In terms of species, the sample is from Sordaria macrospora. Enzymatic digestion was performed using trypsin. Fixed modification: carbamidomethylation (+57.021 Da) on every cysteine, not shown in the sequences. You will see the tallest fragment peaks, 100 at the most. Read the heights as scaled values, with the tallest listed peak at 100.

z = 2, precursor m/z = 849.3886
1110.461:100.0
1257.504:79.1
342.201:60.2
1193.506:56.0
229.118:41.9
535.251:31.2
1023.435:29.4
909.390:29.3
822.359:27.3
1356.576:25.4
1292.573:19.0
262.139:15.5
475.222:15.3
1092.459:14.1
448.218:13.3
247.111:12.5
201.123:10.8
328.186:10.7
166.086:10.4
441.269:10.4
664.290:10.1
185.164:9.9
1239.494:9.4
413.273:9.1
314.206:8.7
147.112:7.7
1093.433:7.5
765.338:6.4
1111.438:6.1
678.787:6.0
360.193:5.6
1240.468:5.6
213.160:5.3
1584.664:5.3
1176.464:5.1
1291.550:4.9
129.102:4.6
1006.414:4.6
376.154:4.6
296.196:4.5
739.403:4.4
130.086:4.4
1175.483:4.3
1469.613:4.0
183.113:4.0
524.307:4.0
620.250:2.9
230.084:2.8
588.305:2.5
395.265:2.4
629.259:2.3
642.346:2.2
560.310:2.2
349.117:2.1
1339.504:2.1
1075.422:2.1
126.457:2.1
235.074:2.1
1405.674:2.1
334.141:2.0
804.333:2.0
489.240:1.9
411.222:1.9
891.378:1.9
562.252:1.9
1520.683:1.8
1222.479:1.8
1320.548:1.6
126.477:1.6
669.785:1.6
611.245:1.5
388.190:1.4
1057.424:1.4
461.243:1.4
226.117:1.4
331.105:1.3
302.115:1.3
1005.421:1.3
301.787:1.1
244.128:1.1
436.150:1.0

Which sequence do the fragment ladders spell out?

The precursor is at m/z 849.3886, its charge is 2+, and its neutral mass is 1696.763 Da.

y series from the C-terminal end, starting value H2O + H+ (19.018):
y1 147.112: +128.094 = K
y2 262.139: +115.027 = D
y3 448.218: +186.079 = W
y4 535.251: +87.033 = S
y5 664.290: +129.039 = E
y6 765.338: +101.048 = T
y7 822.359: +57.021 = G
y8 909.390: +87.031 = S
y9 1023.435: +114.045 = N
y10 1110.461: +87.026 = S
y11 1257.504: +147.043 = M(+15.99)
y12 1356.576: +99.072 = V
What is left from the last y ion to MH+: 341.19 = a gap (residues unknown)

The b ions, taken from the N-terminus, build up from a proton (1.007):
b2 229.118: +228.111 = a mass that would fit D + L/I, or E + V, or M + P
b3 342.201: +113.083 = L/I
b4 441.269: +99.068 = V
b5 588.305: +147.036 = M(+15.99)

Combined: [228.111]LVM[Oxidation]SNSGTESWDK. These steps give only the mass of each gap. Any L could be I.

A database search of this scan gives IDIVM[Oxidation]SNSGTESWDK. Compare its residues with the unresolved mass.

ID accounts for the 228.111 gap (calc. 228.111).
Peptide mass: 1696.761 Da (calculated).

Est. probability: 99%
What each peak is: 129.102: y1-H2O | 130.086: y1-NH3 | 147.112: y1 | 185.164: internal IV-CO | 201.123: a2 | 213.160: internal IV | 229.118: b2 | 235.074: internal M[Oxidation]S | 244.128: y2-H2O | 247.111: internal VM[Oxidation] | 262.139: y2 | 302.115: internal WD | 314.206: a3 | 328.186: internal DIV | 331.105: internal M[Oxidation]SN-H2O | 334.141: internal VM[Oxidation]S | 342.201: b3 | 349.117: internal M[Oxidation]SN | 360.193: internal IVM[Oxidation] | 413.273: a4 | 436.150: internal M[Oxidation]SNS | 441.269: b4 | 448.218: y3 | 475.222: internal DIVM[Oxidation] | 524.307: b5-CH4SO | 535.251: y4 | 560.310: a5 | 588.305: b5 | 620.250: y11-H2O^2 | 629.259: y11^2 | 664.290: y5 | 669.785: y12-H2O^2 | 678.787: y12^2 | 765.338: y6 | 822.359: y7 | 891.378: y8-H2O | 909.390: y8 | 1005.421: y9-H2O | 1006.414: y9-NH3 | 1023.435: y9 | 1092.459: y10-H2O | 1093.433: y10-NH3 | 1110.461: y10 | 1193.506: y11-CH4SO | 1239.494: y11-H2O | 1240.468: y11-NH3 | 1257.504: y11 | 1292.573: y12-CH4SO | 1356.576: y12 | 1520.683: y14-CH4SO | 1584.664: y14